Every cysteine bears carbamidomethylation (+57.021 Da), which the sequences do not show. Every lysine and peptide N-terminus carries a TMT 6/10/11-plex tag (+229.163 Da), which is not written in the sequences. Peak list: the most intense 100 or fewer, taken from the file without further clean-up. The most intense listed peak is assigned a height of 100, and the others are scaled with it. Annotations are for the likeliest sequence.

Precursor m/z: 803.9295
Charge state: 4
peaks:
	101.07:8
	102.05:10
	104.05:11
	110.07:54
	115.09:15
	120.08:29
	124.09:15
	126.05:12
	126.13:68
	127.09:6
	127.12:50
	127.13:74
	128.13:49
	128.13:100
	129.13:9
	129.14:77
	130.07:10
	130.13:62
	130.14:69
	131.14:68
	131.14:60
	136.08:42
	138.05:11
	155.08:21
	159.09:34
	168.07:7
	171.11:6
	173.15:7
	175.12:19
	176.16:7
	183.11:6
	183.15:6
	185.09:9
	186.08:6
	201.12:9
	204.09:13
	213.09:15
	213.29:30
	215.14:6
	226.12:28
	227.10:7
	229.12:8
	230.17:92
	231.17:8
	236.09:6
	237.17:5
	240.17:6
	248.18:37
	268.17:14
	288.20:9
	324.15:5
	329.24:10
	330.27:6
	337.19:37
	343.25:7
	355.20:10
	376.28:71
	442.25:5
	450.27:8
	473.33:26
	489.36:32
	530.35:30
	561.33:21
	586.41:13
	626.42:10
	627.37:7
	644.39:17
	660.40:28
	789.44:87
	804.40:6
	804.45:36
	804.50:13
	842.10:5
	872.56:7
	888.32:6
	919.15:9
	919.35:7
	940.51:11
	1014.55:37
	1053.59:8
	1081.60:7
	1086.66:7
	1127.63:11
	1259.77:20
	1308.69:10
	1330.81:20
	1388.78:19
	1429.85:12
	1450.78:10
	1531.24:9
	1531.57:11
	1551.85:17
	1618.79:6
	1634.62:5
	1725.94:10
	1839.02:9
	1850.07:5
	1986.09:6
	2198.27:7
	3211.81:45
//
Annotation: 376.28 y1 +K, 473.33 y2 +P, 237.17 y2(2+), 530.35 y3 +G, 644.39 y4 +N, 1618.79 y13, 561.33 b3 +MSL, 660.40 b4 +V, 789.44 b5 +E, 1014.55 b7 +PQ, 1127.63 b8 +I, 627.37 y4-17, 268.17 int IPG, 355.20 int PGIS, 101.07 immonium Q, 102.05 immonium E, 104.05 immonium M, 230.17 cleaved tag, 126.13 tag reporter, 127.12 tag reporter, 127.13 tag reporter, 128.13 tag reporter, 128.13 tag reporter, 129.13 tag reporter, 129.14 tag reporter, 130.13 tag reporter, 130.14 tag reporter, 131.14 tag reporter, 131.14 tag reporter, 231.17 cleaved tag 13C
Interpretation: MSLVEPQIPGISIPTDTSNMDLNGPK, 90%
Monoisotopic mass: 3211.6874 Da
Mass error: +0.5 ppm
Share of listed intensity explained: 55%
Bond coverage: 10 of 25
Species: Homo sapiens
Neutral mass: 3211.689 Da
Order not fixed by the main ion series: M1-L3, P6-Q7, P9-I13, P14-L22

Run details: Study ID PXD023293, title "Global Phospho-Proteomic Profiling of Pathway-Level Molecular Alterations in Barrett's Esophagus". The sample material stems from Homo sapiens. Recorded for this sample: material: esophageal biopsy; multiplexed: Barrett's esophagus, paired adjacent normal and non-Barrett's control biopsies. The protease used was trypsin. Instrument = Q Exactive HF-X. Processing: isotope clusters collapsed and converted to charge 1; other peaks left as measured.